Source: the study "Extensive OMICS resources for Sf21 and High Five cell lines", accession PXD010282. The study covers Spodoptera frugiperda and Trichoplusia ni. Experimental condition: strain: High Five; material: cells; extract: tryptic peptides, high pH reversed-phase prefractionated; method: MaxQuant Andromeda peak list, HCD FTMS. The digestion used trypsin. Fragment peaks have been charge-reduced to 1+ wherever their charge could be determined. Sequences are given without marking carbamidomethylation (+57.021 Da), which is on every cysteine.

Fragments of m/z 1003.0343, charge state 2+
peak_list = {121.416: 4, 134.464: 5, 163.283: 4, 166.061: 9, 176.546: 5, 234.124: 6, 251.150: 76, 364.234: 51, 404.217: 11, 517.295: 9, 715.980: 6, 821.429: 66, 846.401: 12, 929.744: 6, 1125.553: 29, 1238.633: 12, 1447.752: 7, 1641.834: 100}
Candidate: IHIPPASTQSDEIVIAGEK (90%)
Bonds covered: 5 of 18; Measured neutral mass: 2004.054 Da
Annotated peaks: 251.150 = b2, 364.234 = b3, 404.217 = y4, 517.295 = y5, 821.429 = y16(2+), 1447.752 = y14, 1641.834 = y16